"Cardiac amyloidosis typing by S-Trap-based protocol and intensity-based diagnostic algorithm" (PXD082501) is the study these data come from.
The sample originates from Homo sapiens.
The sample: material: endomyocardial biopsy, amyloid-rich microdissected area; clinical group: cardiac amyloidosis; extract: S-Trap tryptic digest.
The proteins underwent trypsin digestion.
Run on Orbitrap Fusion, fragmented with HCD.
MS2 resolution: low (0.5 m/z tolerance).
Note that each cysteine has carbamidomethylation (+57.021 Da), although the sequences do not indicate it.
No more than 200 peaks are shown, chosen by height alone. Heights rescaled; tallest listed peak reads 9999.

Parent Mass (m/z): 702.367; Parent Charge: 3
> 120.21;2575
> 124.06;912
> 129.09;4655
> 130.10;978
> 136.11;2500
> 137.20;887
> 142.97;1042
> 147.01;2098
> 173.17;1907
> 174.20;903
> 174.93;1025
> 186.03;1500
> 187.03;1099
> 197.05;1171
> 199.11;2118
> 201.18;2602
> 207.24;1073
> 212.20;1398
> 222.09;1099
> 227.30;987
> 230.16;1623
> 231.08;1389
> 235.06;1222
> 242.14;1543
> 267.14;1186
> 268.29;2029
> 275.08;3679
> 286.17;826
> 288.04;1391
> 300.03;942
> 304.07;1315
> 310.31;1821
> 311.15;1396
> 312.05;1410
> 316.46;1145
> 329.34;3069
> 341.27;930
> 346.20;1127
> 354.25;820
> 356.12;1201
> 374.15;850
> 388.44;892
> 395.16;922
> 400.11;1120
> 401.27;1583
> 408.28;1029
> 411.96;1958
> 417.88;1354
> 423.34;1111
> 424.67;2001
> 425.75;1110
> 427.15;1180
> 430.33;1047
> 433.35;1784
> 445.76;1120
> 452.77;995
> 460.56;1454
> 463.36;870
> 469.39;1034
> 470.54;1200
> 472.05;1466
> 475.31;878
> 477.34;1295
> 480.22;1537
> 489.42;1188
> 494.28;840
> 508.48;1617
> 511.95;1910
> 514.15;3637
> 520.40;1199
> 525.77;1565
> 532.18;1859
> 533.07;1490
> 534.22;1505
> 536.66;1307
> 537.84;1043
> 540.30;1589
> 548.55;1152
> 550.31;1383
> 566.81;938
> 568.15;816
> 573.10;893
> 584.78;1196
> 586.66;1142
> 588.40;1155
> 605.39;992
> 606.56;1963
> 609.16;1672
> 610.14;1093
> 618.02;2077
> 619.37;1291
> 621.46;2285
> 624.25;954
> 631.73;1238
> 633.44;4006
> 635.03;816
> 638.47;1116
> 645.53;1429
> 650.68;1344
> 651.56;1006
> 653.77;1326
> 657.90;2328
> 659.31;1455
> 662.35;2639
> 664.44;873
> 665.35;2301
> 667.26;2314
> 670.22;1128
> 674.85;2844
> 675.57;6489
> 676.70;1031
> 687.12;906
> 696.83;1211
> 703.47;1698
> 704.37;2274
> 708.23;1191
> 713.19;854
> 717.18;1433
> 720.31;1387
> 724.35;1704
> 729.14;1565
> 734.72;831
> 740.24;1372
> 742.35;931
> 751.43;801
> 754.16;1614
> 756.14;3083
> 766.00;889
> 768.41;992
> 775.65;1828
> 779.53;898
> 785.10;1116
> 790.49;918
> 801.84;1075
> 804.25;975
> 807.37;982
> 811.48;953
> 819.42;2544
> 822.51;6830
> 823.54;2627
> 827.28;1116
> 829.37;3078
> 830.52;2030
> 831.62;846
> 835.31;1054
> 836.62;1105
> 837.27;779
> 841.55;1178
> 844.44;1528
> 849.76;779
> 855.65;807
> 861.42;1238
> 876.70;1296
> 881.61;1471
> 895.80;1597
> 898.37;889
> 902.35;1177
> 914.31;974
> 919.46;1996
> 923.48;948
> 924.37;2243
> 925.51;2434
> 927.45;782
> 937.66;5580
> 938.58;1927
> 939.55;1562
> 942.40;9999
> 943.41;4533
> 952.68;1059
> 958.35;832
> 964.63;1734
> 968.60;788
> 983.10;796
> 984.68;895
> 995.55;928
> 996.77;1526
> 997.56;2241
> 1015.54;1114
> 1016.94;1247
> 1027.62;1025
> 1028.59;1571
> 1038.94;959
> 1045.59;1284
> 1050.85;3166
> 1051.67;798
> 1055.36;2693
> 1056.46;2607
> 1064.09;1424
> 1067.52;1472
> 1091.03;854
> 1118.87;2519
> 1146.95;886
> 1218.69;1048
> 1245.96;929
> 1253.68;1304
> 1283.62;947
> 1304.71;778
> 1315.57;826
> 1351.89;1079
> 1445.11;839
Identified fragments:
- y1 +K, 147.01
- y2 +K, 275.08
- y3 +L, 388.44
- y5 +SL, 588.40
- y6 +S, 675.57
- y7 +F, 822.51
- y8 +D, 937.66
- y9 +L, 1050.85
- y16 2+, 895.80
- y18 2+ +SD, 996.77
- b2 +IS, 201.18
- b5 +DSH, 540.30
- b9, 942.40
- b10 +I, 1055.36
- b11 2+ +L, 584.78
- b12 +D, 1283.62
- y1-H2O, 129.09
- y12-NH3, 1304.71
- b12-H2O 2+, 633.44
- a2, 173.17
- F immonium, 120.21
- y6 M+1, 676.70
- y7 M+1, 823.54
- y8 M+1, 938.58
- b9 M+1, 943.41
- y9 M+1, 1051.67
Candidate peptides:
* ISDSHEDTGILDFSSLLKK | 99%
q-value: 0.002
Taxon: Homo sapiens
Measured neutral mass: 2104.079 Da